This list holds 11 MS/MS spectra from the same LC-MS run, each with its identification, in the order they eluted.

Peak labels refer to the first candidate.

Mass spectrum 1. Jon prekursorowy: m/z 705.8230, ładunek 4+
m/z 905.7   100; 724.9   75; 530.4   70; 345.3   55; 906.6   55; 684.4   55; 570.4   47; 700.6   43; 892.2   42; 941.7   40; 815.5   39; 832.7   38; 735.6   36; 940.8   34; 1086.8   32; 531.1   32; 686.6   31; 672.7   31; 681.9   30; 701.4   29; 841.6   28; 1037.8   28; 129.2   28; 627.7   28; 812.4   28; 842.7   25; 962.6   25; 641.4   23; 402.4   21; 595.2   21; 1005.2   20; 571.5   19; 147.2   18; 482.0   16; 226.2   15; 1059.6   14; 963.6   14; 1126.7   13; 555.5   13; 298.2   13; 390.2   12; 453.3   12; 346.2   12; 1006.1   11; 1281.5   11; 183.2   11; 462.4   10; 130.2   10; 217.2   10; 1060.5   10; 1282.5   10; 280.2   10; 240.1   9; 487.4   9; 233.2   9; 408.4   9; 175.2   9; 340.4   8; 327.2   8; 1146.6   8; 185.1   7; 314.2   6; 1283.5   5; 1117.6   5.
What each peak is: 147.2 y1 +K; 345.3 y3 +PT; 570.4 y5 +PQ; 684.4 y6 +N; 812.4 y7 +Q; 217.2 b2 +TD; 1281.5 b12; 641.4 b12^2; 841.6 b16^2; 905.7 b18^2 +AG; 1005.2 b20^2 +AQ; 892.2 b26^3; 129.2 y1-18; 327.2 y3-18; 832.7 b16-18^2; 940.8 b19^2 or y8; 571.5 y5 M+1; 1282.5 b12 M+1
Likeliest peptide: TDSGMHALMAHEPSESAGAQQNPQPTK [90%]
Chemical formula: C115H182N36O43S2 | Measured neutral mass: 2819.263 Da | Order not shown by the fragments: T1-D2, S3-E12, P13-S16, A17-G18, A19-Q20, P23-Q24, P25-T26

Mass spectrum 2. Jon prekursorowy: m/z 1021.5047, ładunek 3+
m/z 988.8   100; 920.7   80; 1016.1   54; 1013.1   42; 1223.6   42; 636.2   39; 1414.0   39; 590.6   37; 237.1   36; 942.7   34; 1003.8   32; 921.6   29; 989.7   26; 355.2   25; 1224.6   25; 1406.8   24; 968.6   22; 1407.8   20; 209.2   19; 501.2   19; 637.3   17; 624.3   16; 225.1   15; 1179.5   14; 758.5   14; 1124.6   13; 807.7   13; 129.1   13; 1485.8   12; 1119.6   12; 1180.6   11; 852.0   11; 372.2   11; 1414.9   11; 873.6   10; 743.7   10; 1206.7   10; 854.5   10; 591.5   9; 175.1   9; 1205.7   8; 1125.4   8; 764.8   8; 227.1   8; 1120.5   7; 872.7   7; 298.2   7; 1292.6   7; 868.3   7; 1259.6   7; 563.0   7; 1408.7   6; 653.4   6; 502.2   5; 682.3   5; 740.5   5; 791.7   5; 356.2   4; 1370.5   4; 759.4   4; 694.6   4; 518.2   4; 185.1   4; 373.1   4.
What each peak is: 175.1 y1 +R; 758.5 y8; 968.6 y10 +PL; 1259.6 y13 +TSC; 1485.8 y15 +PE; 743.7 y15^2; 807.7 y16^2 +K; 920.7 y18^2 +PE; 1414.0 y27^2; 237.1 b2 +HV; 653.4 b6; 868.3 b8 +SQ; 1124.6 b10 +QQ; 563.0 b10^2; 1223.6 b11 +V; 854.5 y9-17; 1206.7 b11-17; 209.2 a2; 1205.7 y23^2 or b11-18; 759.4 y8 M+1; 1125.4 b10 M+1; 1224.6 b11 M+1
Likeliest peptide: HVSSNQSQQQVPEKPETSCPLPSGSLAAR [99%]
Chemical formula: C127H208N40O46S | Measured neutral mass: 3061.492 Da | Order not shown by the fragments: H1-V2, S3-Q6, S7-Q8, P12-E13, P15-E16, T17-C19, P20-L21, P22-A28

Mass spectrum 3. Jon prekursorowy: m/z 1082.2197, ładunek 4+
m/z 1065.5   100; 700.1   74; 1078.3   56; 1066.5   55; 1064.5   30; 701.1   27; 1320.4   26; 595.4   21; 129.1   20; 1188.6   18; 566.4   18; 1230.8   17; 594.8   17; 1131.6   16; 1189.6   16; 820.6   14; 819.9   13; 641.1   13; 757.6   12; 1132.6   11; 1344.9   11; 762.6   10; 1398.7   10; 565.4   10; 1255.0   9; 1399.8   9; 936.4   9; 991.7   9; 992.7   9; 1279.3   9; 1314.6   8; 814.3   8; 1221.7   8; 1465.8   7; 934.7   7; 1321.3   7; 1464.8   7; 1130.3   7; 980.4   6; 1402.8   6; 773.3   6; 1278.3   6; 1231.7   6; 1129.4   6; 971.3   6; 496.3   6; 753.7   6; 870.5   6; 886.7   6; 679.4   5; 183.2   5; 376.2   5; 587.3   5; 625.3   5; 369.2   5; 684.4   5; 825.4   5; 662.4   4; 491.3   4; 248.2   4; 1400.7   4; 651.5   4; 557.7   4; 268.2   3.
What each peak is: 248.2 y2 +TK; 376.2 y3 +K; 491.3 y4 +D; 1131.6 y9; 566.4 y9^2; 1188.6 y10 +G; 594.8 y10^2; 1398.7 y12 +PL; 700.1 y12^2; 757.6 y13^2 +D; 886.7 y15^2 +EE; 1129.4 y20^2; 1344.9 y24^2; 1255.0 y35^3; 369.2 b3 +(-17.03)-QEK; 565.4 b5 +PV; 679.4 b6 +N; 980.4 b9 +GED; 641.1 b12^2 +KGD; 762.6 b15^2 +SGV; 819.9 b16^2 +D; 870.5 b17^2 +T; 934.7 b18^2 +Q; 991.7 b19^2 +N; 1278.3 b25^2; 1464.8 b28^2 +EED; 1279.3 b36^3; 129.1 y1-18; 662.4 b6-17; 1132.6 y9 M+1; 1189.6 y10 M+1; 1399.8 y12 M+1
Likeliest peptide: (-17.03)-QEKPVNGEDKGDSGVDTQNSEGNADEEDPLGPNCYYDKTK [99%]
Chemical formula: C178H269N49O75S | Measured neutral mass: 4324.850 Da | Order not shown by the fragments: Q1-K3, P4-V5, G7-D9, K10-D12, S13-V15, E21-D25, P29-L30, P32-Y36, T39-K40

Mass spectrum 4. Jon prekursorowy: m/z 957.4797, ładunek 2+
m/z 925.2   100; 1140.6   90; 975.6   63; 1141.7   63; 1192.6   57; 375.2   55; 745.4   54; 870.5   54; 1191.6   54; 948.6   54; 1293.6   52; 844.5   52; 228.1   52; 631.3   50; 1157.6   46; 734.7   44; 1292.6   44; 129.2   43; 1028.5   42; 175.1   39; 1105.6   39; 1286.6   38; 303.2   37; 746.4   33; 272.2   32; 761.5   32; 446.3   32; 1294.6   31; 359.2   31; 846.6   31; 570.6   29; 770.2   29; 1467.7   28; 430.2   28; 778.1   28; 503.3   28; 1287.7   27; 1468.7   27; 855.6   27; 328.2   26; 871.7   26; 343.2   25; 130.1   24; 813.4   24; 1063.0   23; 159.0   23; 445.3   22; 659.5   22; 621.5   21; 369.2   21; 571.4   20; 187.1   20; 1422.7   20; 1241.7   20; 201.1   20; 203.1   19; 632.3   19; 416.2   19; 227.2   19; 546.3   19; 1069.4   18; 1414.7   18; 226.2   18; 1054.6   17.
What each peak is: 175.1 y1 +R; 359.2 y3 +SP; 430.2 y4 +A; 659.5 y6 +QT; 813.4 y8 +GP; 870.5 y9 +G; 1028.5 y11 +AS; 1157.6 y12 +E; 1286.6 y13 +E; 1414.7 y14 +Q; 201.1 b2 +IS; 369.2 b4-18; 1140.6 b12-18; 1467.7 b15-17; 272.2 y2 or a3; 948.6 precursor-18^2; 1141.7 b12-18 M+1; 1287.7 y13 M+1; 1468.7 b15-17 M+1
Likeliest peptide: ISVSLQEEASGGPQTASPR [99%]
Chemical formula: C79H132N24O31 | Measured neutral mass: 1912.945 Da | Order not shown by the fragments: I1-S2, V3-L5, A9-S10, G12-P13, Q14-T15, S17-P18

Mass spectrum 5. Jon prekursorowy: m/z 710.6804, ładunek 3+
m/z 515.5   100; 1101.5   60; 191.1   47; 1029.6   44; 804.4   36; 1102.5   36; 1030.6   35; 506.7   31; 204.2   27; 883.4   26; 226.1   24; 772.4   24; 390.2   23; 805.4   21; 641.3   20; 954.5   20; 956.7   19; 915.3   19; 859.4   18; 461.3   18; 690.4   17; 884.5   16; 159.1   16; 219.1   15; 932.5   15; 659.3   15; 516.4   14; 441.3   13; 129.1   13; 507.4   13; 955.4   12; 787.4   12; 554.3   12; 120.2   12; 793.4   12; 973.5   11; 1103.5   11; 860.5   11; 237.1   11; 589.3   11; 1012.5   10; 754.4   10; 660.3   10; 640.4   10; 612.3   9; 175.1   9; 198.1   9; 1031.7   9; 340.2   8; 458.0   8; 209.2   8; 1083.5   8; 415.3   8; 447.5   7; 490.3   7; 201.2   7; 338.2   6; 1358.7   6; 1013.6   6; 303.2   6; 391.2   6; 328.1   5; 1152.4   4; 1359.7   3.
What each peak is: 204.2 y2 +GK; 390.2 y3 +W; 461.3 y4 +A; 589.3 y5 +Q; 690.4 y6 +T; 804.4 y7 +N; 932.5 y8 +Q; 1029.6 y9 +P; 515.5 y9^2; 1358.7 y12 +SLE; 956.7 y17^2; 219.1 b2 +AF; 659.3 b6; 772.4 b7 +I; 859.4 b8 +S; 1101.5 b10 +LE; 129.1 y1-18; 787.4 y7-17; 1012.5 y9-17; 201.2 b2-18; 641.3 b6-18; 754.4 b7-18; 954.5 b9-18; 1083.5 b10-18; 191.1 a2; 120.2 imm. F; 159.1 imm. W; 391.2 y3 M+1; 805.4 y7 M+1; 860.5 b8 M+1; 955.4 b9-18 M+1; 1013.6 y9-17 M+1; 1030.6 y9 M+1; 1102.5 b10 M+1; 1359.7 y12 M+1
Likeliest peptide: AFSESHISLEPQNTQAWGK [99%]
Chemical formula: C94H140N26O31 | Measured neutral mass: 2129.019 Da | Order not shown by the fragments: A1-F2, S3-H6, L9-E10, G18-K19

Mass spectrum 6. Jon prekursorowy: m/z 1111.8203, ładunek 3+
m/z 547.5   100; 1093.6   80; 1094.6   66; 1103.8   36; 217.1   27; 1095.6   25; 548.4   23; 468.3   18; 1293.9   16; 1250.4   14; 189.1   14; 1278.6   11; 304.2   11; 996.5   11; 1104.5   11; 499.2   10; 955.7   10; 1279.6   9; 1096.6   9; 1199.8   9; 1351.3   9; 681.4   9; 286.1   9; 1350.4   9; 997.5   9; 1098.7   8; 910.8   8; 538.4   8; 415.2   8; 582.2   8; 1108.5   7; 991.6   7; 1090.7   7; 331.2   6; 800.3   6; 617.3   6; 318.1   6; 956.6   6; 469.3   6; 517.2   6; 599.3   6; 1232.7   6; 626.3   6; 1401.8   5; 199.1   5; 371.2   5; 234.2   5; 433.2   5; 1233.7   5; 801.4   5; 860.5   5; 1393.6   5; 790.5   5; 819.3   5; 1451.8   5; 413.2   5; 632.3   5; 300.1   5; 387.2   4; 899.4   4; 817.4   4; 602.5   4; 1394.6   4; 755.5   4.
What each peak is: 234.2 y2 +SK; 371.2 y3 +H; 468.3 y4 +P; 582.2 y5 +N; 681.4 y6 +V; 899.4 y8 +CD; 996.5 y9 +P; 1093.6 y10 +P; 547.5 y10^2; 1278.6 y12 +GQ; 1393.6 y13 +D; 955.7 y18^2; 1350.4 y26^2; 217.1 b2 +SE; 304.2 b3 +S; 433.2 b4 +E; 199.1 b2-18; 286.1 b3-18; 415.2 b4-18; 617.3 b6-18; 819.3 b8-17; 189.1 a2; 469.3 y4 M+1; 997.5 y9 M+1; 1094.6 y10 M+1; 1279.6 y12 M+1; 1394.6 y13 M+1
Likeliest peptide: SESETTNSTAMTAISDSNLDGQPPCDVNPHSK [90%]
Chemical formula: C133H213N39O57S2 | Measured neutral mass: 3332.439 Da | Order not shown by the fragments: S1-E2, N7-I14, S15-L19, G21-Q22, C25-D26, S31-K32

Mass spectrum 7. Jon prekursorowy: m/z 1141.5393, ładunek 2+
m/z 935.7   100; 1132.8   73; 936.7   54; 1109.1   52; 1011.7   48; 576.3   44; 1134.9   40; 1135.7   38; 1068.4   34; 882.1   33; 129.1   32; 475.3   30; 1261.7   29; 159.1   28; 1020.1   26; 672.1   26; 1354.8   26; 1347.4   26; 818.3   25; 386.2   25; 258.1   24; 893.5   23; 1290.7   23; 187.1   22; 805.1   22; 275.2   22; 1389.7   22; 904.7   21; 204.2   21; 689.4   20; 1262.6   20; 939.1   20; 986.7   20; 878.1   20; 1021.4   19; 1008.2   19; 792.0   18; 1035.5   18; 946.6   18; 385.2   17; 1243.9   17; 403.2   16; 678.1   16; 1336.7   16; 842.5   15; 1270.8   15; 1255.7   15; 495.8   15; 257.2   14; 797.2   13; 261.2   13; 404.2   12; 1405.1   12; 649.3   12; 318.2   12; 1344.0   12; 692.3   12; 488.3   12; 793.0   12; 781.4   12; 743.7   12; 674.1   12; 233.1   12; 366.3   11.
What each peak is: 275.2 y2 +QK; 404.2 y3 +E; 475.3 y4 +A; 576.3 y5 +T; 689.4 y6 +L; 946.6 y8 +QE; 1261.7 y11 +DSL; 1389.7 y12 +K; 882.1 y15^2 +EED; 1011.7 y18^2 +GSD; 261.2 b2 +FL; 318.2 b3 +G; 649.3 b6 +SDE; 893.5 b8 +ED; 1021.4 b9 +K; 1336.7 b12 +DSL; 904.7 b16^2; 129.1 y1-18; 257.2 y2-18; 258.1 y2-17; 233.1 a2; 1068.4 y19^2 or b19^2; 1132.8 precursor-18^2; 1262.6 y11 M+1
Likeliest peptide: FLGSDEEDKDSLQELTAEQK [99%]
Chemical formula: C96H152N24O40 | Measured neutral mass: 2281.064 Da | Order not shown by the fragments: F1-L2, S4-D5, E7-D8, D10-L12, Q13-E14, Q19-K20

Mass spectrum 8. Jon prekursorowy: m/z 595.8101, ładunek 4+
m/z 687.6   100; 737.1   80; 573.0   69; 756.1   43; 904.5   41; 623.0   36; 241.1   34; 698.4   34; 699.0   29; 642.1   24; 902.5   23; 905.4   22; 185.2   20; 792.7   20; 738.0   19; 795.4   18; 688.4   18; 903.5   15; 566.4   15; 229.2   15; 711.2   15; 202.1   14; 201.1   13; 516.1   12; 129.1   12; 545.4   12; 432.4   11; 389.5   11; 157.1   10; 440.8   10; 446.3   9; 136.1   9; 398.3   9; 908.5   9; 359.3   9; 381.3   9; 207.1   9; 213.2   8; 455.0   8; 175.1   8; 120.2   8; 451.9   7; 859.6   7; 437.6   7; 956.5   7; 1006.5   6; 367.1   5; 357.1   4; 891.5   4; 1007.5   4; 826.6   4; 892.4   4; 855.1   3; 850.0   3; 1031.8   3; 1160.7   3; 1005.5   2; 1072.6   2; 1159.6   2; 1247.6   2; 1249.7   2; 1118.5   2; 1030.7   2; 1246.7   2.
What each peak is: 175.1 y1 +R; 432.4 y4 +EGA; 381.3 y7^2 +EEA; 516.1 y9^2 +LR; 623.0 y11^2 +TL; 687.6 y12^2 +E; 737.1 y13^2 +V; 795.4 b7; 398.3 b7^2; 908.5 b8 +L; 455.0 b8^2; 157.1 y1-18; 229.2 y2-17; 1005.5 y18-18^2; 891.5 b8-17
Likeliest peptide: TNHTLNNLVETLLREEAEGAR [90%]
Chemical formula: C99H166N32O36 | Measured neutral mass: 2379.211 Da | Order not shown by the fragments: T1-N7, T11-L12, L13-R14, E15-A17, E18-A20

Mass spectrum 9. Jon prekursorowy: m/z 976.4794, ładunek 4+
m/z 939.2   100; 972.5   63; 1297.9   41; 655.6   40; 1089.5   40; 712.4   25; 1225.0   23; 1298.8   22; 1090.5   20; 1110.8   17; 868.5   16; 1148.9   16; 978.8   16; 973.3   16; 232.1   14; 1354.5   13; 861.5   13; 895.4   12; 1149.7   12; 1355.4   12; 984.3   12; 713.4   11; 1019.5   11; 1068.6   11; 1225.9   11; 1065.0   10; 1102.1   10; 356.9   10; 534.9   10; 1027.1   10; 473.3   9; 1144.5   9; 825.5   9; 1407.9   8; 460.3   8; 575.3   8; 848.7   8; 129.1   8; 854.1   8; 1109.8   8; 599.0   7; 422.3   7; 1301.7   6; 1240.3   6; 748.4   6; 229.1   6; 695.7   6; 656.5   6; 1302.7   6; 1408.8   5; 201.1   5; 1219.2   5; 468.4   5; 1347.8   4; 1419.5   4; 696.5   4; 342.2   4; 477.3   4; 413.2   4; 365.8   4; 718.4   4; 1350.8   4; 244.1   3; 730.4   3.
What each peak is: 232.1 y2 +GR; 460.3 y4 +VE; 575.3 y5 +D; 712.4 y6 +H; 356.9 y6^2; 825.5 y7 +I; 413.2 y7^2; 477.3 y8^2 +Q; 1068.6 y9 +D; 534.9 y9^2; 599.0 y10^2 +K; 655.6 y11^2 +L; 695.7 y17^3; 868.5 y22^3; 1407.9 y24^2 +PD; 939.2 y24^3; 1110.8 y29^3; 1144.5 y30^3 +T; 473.3 b5; 748.4 b8 +TSS; 861.5 b9 +L; 1089.5 b11 +ID; 1102.1 b21^2; 1240.3 b23^2 +IY; 1297.9 b24^2 +D; 1354.5 b25^2 +L; 984.3 b27^3 +KD; 1027.1 b28^3 +Q; 1148.9 b31^3 +IHD; 730.4 b8-18; 129.1 a1; 713.4 y6 M+1; 1090.5 b11 M+1
Likeliest peptide: RGSGDTSSLIDPDTSLSELRDIYDLKDQIHDVEGR [99%]
Chemical formula: C163H264N48O63 | Measured neutral mass: 3901.888 Da | Order not shown by the fragments: R1-D5, I10-D11, P12-D13, T14-E18, L19-D21, I22-Y23, V32-E33, G34-R35

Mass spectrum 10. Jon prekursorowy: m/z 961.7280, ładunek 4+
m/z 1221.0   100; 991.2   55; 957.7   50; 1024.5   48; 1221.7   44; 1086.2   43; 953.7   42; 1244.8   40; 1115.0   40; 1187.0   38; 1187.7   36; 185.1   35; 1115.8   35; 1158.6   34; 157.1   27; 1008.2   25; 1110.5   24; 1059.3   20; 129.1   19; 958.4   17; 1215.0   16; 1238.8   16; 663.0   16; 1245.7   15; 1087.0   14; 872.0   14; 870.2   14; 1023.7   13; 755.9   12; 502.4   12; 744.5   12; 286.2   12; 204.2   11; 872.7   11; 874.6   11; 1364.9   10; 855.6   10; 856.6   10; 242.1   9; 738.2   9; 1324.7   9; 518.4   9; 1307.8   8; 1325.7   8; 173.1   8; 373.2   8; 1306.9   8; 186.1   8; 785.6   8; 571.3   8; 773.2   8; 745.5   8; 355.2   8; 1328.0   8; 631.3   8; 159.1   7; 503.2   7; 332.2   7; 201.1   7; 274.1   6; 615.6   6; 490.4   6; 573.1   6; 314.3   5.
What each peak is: 204.2 y2 +GK; 332.2 y3 +Q; 631.3 y6 +EGL; 744.5 y7 +L; 872.7 y8 +K; 518.4 y9^2 +Y; 1324.7 y12 +SSD; 663.0 y12^2; 755.9 y14^2 +AD; 870.2 y16^2 +EV; 1008.2 y18^2 +FE; 872.0 y23^3; 1364.9 y24^2 +D; 991.2 y26^3 +LE; 1086.2 y28^3 +WV; 1221.0 y32^3; 1244.8 y33^3 +A; 185.1 b2 +IA; 286.2 b3 +T; 373.2 b4 +S; 874.6 b8; 129.1 y1-18; 314.3 y3-18; 355.2 b4-18; 571.3 b6-18; 157.1 a2; 502.4 y5 or b5; 1115.0 y29^3 or b29^3; 1187.0 y21^2 or y31^3; 159.1 imm. W; 1325.7 y12 M+1
Likeliest peptide: IATSESWVLEDLKQQTFEEVADSSDYKLEGLQGK [99%]
Chemical formula: C169H263N41O61 | Measured neutral mass: 3842.883 Da | Order not shown by the fragments: E5-S6, W7-V8, L9-E10, L12-T16, F17-E18, E19-V20, A21-D22, S23-D25, E29-L31, G33-K34

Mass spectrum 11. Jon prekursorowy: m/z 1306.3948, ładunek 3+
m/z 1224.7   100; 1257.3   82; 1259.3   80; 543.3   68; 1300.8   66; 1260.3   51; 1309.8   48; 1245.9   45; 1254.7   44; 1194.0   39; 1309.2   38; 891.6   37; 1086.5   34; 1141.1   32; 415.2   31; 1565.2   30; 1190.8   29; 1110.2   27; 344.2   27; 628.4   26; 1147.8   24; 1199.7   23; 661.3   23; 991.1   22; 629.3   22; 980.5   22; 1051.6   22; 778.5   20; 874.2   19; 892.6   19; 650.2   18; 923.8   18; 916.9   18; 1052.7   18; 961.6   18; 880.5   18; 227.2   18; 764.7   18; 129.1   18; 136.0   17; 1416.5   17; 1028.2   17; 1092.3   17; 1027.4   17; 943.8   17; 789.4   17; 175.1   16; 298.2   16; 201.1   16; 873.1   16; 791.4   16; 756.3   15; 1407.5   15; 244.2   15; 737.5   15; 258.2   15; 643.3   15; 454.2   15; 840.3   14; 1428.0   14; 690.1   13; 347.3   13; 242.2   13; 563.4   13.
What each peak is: 175.1 y1 +R; 778.5 y6; 891.6 y7 +L; 1027.4 y18^2; 1309.2 y24^2; 1416.5 y26^2 +LT; 1565.2 y29^2 +PSL; 1110.2 y31^3 +AK; 1224.7 y34^3 +PMD; 344.2 b3 +VFP; 661.3 b6 +MDA; 789.4 b7 +K; 1086.5 b10 +PSL; 1199.7 b11 +L; 1245.9 b24^2; 1407.5 y26-18^2; 643.3 b6-18; 892.6 y7 M+1
Likeliest peptide: VFPMDAKPSLLTPPGSILISSPIKPNPLDLPQLQHR [90%]
Chemical formula: C180H294N46O49S | Measured neutral mass: 3916.163 Da | Order not shown by the fragments: V1-F2, M4-D5, P8-L10, P13-L18, I19-K24, P25-D29, P31-H35

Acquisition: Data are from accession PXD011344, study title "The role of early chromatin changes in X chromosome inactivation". The sample under study is from Mus musculus. Recorded for this sample: strain: TX1072 female embryonic stem cell line or derived clone; material: embryonic stem cell nuclear extract; extract: anti-FLAG immunoprecipitation, on-bead digest. The proteins had been digested by trypsin. Peptides were fragmented with HCD and the spectra were recorded on Orbitrap Fusion. Fragment masses are of low resolution, good to about 0.5 m/z.